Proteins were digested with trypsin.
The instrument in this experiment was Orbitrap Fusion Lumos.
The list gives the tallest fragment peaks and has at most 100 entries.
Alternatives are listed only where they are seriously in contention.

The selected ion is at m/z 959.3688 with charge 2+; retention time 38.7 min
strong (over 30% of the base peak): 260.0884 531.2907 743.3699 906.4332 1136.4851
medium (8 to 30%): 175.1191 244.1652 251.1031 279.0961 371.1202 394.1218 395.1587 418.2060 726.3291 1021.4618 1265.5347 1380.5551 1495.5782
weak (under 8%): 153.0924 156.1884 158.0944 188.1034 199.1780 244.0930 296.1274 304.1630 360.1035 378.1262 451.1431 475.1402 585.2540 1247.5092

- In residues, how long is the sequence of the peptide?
  16 residues long.

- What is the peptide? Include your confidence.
  1) SGDYDDEDDYPDLNER, 99%

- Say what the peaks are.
  y1-NH3: 158.0944
y1: 175.1191
int NE: 244.0930
int DY-CO: 251.1031
b3: 260.0884
int DY: 279.0961
y2: 304.1630
int DDE: 360.1035
y3: 418.2060
y4: 531.2907
y6: 743.3699
y7: 906.4332
y8: 1021.4618
y9: 1136.4851
y10-H2O: 1247.5092
y10: 1265.5347
y11: 1380.5551
y12: 1495.5782

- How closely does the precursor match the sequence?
  We calculate m/z 959.3665, so the error is +2.4 ppm.